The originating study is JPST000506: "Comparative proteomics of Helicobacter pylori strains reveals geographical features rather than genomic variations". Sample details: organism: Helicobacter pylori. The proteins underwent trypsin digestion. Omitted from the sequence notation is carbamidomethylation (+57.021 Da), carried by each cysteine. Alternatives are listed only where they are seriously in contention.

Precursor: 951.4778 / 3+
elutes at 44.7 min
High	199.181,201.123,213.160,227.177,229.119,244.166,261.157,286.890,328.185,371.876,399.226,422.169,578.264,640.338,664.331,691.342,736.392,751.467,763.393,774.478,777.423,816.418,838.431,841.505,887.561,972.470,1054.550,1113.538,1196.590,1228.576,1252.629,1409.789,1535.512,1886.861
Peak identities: y3 +CDK (422.169) | y5 +GV (578.264) | y6 +L (691.342) | y10 (1113.538) | y11 +D (1228.576) | b3 +DVI (328.185) | b4 +A (399.226)
Rank 1: DVIALSTAVGLSHNVFDGAFFLGVCDK
Probability: 90%
Lower-ranked matches: -
Mods: only the fixed ones; Elemental formula: C129H198N32O39S; Theoretical neutral mass: 2851.4215 Da; Precursor mass error: -3.5 ppm; Intensity explained: 24%; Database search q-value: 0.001; Protein match: Phosphogluconate dehydratase (edd, P56111); Protein positions: 130-156; Organism: Helicobacter pylori; Precursor neutral mass: 2851.412 Da